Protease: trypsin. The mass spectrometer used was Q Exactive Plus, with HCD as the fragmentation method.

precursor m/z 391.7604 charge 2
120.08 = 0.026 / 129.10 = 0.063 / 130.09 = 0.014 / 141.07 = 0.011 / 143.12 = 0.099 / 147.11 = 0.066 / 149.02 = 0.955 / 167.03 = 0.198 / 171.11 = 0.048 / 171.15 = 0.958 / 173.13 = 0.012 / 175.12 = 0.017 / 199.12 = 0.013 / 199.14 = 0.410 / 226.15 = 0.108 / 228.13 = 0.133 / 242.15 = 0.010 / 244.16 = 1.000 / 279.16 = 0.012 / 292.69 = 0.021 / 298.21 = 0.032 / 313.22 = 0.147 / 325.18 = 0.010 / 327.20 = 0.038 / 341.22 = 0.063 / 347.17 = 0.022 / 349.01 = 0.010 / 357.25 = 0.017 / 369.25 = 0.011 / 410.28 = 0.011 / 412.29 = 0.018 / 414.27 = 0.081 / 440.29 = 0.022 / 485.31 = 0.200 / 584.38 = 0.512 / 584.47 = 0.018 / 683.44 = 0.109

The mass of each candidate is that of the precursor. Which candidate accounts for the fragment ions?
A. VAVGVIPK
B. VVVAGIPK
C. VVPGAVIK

Pick B, VVVAGIPK.

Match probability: 0.99
Annotated peaks: 244.16 (y2), 171.15 (a2), 584.38 (y6), 199.14 (b2), 485.31 (y5), 228.13 (int VAG), 683.44 (y7), 226.15 (y2-H2O), 143.12 (int VA-CO), 414.27 (y4), 147.11 (y1), 129.10 (y1-H2O), 341.22 (int VAGI), 171.11 (int VA), 327.20 (int VVAG), 298.21 (b3), 292.69 (y6 2+), 357.25 (y3), 130.09 (y1-NH3), 199.12 (y4-NH3 2+), 369.25 (b4), 242.15 (int AGI)